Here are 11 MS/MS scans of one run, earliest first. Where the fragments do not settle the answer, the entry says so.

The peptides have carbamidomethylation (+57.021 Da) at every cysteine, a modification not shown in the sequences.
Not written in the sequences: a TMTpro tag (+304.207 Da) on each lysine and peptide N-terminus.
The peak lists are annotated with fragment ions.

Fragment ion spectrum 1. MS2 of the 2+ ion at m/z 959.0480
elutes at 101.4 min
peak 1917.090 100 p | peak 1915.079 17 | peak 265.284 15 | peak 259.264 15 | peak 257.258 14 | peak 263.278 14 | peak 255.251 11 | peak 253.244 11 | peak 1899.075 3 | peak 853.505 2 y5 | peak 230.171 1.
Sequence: QALSSVSSPASFK
ID confidence: 0.60

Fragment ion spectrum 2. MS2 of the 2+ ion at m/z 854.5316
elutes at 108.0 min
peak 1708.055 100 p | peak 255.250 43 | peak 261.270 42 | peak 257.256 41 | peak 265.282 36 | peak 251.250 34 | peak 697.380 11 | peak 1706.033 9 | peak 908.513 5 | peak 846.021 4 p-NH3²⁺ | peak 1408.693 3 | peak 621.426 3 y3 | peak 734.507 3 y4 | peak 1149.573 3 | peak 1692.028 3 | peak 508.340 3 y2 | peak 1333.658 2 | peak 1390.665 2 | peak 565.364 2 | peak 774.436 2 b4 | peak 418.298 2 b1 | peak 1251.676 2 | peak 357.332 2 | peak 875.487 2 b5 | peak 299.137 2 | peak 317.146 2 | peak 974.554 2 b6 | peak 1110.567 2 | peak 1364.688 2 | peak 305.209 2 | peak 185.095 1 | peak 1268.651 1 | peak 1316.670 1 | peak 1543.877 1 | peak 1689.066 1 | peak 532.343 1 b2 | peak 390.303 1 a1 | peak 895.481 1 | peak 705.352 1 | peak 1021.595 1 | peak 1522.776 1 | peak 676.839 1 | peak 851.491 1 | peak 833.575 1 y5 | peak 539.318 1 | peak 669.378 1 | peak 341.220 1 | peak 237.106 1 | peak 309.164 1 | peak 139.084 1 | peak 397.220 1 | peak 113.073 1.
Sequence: LNQNTVLLGK
ID confidence: 0.90
Backbone bonds with an ion: 7 of 9 | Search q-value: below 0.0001

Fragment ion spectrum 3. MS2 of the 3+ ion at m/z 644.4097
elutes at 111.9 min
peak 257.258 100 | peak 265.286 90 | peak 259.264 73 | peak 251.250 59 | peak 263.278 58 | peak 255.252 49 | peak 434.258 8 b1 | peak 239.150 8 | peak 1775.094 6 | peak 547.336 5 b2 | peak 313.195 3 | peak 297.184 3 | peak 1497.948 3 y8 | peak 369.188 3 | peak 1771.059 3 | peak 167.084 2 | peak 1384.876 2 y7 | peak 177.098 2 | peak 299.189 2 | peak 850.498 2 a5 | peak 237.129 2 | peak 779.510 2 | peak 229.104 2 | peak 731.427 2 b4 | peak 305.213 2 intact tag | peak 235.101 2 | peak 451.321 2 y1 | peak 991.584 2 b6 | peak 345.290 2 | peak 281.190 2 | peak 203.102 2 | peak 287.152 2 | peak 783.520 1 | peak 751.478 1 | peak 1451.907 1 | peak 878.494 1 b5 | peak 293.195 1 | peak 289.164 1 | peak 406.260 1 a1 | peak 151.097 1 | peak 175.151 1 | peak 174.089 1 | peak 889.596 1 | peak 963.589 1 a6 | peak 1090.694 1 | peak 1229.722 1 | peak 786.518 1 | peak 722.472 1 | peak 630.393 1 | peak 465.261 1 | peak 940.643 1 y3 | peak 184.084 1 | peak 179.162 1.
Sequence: ELPSFLGKK
ID confidence: 0.90
Backbone bonds with an ion: 6 of 8 | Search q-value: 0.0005

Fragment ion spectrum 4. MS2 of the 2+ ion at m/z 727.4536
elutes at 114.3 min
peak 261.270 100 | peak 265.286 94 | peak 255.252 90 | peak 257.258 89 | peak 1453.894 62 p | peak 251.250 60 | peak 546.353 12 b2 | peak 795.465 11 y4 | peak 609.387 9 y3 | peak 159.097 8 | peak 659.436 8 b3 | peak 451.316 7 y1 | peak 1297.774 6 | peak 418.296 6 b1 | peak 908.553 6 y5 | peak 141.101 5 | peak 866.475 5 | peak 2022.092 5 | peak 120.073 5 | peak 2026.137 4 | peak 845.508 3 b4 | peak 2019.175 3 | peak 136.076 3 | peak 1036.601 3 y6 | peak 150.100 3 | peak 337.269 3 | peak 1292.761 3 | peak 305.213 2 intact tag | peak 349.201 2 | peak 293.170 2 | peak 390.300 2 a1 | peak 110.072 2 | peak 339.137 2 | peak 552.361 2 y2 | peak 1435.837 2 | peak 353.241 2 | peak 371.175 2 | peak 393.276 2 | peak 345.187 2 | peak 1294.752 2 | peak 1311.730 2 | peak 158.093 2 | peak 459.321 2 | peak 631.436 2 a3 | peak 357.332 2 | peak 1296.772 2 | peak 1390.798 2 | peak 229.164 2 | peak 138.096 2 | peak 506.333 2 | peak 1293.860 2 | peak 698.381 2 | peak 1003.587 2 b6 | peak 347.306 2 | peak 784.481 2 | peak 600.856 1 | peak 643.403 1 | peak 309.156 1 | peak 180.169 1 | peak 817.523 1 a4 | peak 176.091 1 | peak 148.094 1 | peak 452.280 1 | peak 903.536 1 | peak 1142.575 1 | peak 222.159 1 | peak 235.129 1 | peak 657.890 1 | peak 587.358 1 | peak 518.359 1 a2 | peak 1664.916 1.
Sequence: LQIWGTK
ID confidence: 0.90
Backbone bonds with an ion: 6 of 6 | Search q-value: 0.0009

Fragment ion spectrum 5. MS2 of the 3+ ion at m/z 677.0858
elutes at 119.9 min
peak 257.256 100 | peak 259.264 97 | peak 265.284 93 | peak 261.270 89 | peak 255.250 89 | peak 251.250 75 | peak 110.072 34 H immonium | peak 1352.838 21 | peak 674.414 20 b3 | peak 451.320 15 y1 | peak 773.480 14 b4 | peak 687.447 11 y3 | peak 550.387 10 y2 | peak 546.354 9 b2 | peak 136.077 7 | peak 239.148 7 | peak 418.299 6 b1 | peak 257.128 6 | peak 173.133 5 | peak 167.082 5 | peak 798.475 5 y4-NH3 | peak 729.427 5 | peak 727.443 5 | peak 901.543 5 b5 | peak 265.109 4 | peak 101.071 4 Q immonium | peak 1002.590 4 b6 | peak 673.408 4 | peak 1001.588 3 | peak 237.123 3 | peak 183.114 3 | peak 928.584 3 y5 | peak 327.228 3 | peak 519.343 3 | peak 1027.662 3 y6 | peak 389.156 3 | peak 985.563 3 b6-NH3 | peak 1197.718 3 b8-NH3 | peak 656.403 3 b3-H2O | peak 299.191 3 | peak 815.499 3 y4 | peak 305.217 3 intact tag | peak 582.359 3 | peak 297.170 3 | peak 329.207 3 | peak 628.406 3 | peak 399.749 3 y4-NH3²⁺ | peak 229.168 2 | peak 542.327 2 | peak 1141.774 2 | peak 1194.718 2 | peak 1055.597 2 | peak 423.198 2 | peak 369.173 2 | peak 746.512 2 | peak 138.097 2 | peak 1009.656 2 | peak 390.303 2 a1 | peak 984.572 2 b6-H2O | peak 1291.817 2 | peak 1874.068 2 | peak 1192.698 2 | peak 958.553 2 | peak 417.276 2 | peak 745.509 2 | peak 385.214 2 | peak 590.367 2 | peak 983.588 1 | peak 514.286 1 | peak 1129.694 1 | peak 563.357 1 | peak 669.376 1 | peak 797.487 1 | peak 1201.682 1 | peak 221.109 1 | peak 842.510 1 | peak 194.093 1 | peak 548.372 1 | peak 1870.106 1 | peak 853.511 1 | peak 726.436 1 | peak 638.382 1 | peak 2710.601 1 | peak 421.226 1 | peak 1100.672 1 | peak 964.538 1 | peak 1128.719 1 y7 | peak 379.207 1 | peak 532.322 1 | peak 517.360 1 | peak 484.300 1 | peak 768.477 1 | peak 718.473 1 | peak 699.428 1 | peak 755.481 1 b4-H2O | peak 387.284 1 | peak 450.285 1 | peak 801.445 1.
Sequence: IQQVQTVLQHVK
ID confidence: 0.99
Backbone bonds with an ion: 11 of 11 | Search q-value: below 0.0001

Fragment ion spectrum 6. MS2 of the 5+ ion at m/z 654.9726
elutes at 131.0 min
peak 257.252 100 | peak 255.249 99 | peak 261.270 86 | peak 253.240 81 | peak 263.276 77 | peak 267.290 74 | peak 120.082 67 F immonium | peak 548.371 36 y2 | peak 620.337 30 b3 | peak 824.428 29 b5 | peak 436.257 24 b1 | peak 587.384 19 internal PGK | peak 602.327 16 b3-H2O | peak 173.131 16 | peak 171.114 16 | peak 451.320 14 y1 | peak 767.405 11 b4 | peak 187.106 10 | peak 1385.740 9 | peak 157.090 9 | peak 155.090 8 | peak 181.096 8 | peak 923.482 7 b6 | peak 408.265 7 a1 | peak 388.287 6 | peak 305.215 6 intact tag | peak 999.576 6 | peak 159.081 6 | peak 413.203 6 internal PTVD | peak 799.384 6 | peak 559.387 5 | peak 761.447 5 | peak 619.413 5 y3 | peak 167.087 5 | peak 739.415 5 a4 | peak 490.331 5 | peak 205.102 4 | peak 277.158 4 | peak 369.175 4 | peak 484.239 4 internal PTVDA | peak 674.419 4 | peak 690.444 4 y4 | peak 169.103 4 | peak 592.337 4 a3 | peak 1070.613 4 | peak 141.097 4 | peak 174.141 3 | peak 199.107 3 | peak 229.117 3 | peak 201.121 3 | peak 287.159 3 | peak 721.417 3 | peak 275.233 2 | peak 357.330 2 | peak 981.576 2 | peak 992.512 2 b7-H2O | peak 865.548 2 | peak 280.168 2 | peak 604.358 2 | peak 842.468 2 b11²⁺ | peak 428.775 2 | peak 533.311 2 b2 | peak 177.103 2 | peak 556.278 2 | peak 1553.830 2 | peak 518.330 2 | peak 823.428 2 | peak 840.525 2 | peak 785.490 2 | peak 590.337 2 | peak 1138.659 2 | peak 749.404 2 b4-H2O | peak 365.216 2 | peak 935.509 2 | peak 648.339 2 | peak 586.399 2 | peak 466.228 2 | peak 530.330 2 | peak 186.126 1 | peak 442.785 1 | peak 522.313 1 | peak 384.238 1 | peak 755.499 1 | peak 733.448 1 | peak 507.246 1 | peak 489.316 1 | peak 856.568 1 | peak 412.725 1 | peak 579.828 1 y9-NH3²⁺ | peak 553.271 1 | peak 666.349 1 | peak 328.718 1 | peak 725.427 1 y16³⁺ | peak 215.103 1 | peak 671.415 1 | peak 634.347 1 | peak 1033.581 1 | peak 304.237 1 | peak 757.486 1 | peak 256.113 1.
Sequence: MPSFGVSSPGKPTVDASLDVAAPK
ID confidence: 0.99
Backbone bonds with an ion: 12 of 23 | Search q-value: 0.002

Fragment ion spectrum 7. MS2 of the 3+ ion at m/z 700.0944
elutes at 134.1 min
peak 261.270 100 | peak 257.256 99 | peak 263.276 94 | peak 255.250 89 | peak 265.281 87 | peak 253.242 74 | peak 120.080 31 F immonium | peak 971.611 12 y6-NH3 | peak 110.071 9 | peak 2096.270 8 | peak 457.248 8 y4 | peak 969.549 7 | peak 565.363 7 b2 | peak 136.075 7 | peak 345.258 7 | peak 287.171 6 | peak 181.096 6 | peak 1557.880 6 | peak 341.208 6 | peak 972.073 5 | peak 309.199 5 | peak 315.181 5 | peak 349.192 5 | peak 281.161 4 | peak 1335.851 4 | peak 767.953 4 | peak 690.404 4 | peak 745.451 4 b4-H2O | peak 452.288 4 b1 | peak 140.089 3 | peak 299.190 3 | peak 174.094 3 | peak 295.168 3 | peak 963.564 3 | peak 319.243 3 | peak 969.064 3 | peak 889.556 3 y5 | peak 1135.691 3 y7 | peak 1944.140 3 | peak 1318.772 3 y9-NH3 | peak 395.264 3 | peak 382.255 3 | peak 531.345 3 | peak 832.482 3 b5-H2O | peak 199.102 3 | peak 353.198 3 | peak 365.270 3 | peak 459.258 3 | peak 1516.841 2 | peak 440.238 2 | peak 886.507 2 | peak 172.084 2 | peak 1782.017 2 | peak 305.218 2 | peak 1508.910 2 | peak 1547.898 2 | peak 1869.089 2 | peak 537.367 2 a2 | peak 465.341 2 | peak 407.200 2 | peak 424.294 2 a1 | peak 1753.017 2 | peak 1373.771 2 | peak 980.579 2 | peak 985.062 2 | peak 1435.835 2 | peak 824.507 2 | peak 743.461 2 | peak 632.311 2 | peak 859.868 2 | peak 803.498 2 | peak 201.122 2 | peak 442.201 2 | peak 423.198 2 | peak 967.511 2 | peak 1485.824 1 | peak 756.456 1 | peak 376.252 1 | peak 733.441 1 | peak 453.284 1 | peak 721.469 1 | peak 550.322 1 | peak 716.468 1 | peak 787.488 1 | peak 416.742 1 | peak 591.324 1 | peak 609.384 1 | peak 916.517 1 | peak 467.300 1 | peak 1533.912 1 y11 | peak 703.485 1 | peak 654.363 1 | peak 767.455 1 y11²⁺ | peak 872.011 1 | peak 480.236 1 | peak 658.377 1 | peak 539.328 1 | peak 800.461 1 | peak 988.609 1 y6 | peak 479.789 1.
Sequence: FLPTSIFVKPQGR
ID confidence: 0.90
Backbone bonds with an ion: 6 of 12 | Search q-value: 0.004

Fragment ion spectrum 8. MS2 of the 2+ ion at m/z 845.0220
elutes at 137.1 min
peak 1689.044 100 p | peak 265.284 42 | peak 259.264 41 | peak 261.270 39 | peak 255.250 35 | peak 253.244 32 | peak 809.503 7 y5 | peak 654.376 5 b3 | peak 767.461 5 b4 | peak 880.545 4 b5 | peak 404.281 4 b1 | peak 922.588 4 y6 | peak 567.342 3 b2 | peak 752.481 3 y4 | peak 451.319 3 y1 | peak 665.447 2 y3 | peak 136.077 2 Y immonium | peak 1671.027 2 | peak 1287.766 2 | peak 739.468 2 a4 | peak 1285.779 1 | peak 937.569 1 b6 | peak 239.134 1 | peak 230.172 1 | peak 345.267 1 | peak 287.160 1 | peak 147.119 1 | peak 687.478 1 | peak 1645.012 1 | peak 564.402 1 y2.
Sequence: VYSILGSTLK
ID confidence: 0.90
Backbone bonds with an ion: 9 of 9 | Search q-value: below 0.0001

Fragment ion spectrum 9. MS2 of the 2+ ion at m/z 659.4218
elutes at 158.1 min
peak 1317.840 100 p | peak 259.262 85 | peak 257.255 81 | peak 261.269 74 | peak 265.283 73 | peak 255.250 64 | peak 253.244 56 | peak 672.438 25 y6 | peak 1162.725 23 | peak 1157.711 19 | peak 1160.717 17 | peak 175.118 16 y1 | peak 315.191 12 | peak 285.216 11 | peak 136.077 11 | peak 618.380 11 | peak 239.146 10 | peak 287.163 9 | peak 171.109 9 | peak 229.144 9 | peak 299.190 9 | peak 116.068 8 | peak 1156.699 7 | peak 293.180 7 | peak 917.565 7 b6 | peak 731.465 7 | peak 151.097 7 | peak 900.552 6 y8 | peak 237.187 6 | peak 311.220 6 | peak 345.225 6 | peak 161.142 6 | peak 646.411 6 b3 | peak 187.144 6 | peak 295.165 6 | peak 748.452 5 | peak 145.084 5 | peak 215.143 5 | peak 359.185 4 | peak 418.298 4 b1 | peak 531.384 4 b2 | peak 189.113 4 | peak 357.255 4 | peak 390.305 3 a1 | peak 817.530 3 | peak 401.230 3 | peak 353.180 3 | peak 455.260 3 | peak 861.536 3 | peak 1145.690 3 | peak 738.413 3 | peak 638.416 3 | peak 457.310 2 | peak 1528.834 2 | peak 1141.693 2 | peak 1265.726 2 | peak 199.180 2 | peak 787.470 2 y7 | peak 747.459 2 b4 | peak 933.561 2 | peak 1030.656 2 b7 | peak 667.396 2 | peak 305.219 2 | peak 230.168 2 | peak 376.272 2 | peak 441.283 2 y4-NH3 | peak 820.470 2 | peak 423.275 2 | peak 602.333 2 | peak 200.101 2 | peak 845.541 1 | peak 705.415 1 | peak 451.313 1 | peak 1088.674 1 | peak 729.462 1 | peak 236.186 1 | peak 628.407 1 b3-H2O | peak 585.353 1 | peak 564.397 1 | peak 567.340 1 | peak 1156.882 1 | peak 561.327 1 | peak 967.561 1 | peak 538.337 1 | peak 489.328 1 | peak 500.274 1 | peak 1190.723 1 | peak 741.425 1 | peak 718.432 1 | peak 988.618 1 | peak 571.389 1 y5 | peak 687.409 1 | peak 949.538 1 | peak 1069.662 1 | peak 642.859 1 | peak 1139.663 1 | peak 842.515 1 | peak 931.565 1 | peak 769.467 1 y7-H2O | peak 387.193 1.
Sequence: ILDTLGLLR
ID confidence: 0.90
Backbone bonds with an ion: 7 of 8 | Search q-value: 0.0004

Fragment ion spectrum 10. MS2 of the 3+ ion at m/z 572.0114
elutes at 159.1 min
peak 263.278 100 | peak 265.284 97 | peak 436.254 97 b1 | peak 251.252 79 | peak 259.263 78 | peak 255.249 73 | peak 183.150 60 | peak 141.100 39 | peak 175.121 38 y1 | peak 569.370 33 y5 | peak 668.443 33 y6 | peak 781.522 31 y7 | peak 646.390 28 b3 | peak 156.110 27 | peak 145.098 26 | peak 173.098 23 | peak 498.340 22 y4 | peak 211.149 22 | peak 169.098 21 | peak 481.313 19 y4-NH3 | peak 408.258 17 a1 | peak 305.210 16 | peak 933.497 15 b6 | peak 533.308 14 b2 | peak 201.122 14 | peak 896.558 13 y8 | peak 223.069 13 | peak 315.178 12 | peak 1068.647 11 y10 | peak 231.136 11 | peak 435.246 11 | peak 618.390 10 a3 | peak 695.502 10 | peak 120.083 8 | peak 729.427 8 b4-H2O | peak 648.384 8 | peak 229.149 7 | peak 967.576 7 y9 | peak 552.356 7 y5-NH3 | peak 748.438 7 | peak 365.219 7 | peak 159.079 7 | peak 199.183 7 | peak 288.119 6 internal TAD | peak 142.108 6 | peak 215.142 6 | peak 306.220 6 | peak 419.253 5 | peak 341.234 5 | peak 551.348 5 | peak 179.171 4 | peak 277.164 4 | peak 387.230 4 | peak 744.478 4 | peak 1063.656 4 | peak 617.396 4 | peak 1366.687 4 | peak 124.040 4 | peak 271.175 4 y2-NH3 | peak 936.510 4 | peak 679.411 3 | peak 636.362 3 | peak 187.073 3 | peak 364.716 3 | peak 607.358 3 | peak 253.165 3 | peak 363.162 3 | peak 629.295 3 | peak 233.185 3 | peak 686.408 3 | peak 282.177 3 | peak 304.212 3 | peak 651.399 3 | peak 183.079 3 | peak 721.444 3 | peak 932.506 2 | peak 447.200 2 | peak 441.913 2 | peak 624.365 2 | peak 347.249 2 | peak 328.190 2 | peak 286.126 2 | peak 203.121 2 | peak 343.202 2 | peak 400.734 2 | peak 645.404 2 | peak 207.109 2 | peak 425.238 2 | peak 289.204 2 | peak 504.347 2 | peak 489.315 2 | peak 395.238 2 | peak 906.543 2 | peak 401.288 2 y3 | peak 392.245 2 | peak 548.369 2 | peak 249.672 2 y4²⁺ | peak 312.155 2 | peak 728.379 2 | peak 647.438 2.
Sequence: MPITADLVAPILR
ID confidence: 0.99
Backbone bonds with an ion: 11 of 12 | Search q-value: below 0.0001

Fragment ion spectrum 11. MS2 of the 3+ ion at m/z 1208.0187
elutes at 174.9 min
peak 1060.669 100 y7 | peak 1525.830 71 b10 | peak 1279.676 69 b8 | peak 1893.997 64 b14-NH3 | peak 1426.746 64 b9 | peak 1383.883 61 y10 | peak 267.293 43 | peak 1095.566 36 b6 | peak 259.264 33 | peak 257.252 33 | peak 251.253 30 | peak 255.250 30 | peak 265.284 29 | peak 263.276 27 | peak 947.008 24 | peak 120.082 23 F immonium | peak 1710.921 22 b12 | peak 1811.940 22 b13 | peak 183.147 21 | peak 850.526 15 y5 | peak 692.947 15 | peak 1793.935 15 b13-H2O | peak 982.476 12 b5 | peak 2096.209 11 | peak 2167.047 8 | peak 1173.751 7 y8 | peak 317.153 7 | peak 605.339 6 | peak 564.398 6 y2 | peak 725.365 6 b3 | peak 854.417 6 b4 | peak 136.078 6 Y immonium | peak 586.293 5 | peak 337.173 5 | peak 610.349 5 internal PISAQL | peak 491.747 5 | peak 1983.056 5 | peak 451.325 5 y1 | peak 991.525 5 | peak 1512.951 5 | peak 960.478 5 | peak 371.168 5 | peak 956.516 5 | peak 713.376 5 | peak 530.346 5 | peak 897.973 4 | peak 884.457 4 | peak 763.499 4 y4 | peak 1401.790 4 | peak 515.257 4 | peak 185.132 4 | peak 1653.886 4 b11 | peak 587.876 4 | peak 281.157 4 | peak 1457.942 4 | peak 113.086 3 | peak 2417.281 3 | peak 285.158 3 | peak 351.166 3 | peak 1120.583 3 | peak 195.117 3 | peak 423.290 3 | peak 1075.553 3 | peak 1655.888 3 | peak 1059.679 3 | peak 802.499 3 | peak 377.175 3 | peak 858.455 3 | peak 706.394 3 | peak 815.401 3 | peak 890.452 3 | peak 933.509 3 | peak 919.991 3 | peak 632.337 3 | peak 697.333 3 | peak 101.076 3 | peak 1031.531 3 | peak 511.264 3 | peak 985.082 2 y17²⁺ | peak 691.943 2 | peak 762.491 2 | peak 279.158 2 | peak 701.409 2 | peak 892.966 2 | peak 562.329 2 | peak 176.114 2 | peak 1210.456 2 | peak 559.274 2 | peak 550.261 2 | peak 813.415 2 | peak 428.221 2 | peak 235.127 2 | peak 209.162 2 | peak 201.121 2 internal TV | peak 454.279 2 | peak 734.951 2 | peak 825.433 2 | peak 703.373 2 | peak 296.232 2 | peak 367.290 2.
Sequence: EQYEQILAFVQGTVAEGAPIIPISAQLK
ID confidence: 0.99
Backbone bonds with an ion: 17 of 27 | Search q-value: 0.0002

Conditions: Material from Cricetulus griseus was analysed. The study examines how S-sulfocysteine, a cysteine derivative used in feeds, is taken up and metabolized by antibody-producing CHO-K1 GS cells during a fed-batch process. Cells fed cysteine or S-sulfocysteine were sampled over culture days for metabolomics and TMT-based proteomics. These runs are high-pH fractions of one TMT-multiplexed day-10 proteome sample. The sample: run type: fraction series; strain: CHO-K1 GS; material: cells; extract: tryptic peptides, high pH reversed-phase fraction; fraction: fraction 4. Protein cleavage by trypsin. The spectra were recorded on timsTOF Pro.